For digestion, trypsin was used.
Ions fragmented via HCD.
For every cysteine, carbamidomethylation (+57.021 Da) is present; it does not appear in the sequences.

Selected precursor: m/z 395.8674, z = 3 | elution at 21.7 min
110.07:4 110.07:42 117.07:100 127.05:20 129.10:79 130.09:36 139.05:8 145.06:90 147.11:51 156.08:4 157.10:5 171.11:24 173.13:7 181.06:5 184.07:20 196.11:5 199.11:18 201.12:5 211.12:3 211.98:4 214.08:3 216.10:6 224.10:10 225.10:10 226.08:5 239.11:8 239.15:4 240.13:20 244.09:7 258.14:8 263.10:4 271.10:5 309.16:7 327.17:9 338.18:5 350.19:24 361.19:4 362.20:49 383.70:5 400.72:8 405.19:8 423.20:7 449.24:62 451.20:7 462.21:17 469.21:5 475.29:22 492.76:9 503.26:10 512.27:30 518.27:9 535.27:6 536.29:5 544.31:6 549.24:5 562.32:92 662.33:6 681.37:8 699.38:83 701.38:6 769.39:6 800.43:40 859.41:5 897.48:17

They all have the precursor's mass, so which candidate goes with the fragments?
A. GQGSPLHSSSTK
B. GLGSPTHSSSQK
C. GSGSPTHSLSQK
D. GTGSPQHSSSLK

Option: C; peptide: GSGSPTHSLSQK.

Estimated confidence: 99%
Fragment matches: 147.11 = y1, 362.20 = y3, 475.29 = y4, 562.32 = y5, 699.38 = y6, 350.19 = y6^2, 800.43 = y7, 400.72 = y7^2, 897.48 = y8, 449.24 = y8^2, 492.76 = y9^2, 145.06 = b2, 129.10 = y1-H2O, 130.09 = y1-NH3, 258.14 = y2-NH3, 544.31 = y5-H2O, 681.37 = y6-H2O, 512.27 = y10-H2O^2, 127.05 = b2-H2O, 184.07 = b3-H2O, 271.10 = b4-H2O, 469.21 = b6-H2O, 117.07 = a2, 171.11 = internal PT-CO, 173.13 = internal SL-CO, 199.11 = internal PT, 201.12 = internal SL, 211.12 = internal TH-CO, 216.10 = internal SQ, 225.10 = internal HS, 239.11 = internal TH, 338.18 = internal HSL, 423.20 = internal SPTH, 536.29 = internal PTHSL, 110.07 = Imm-H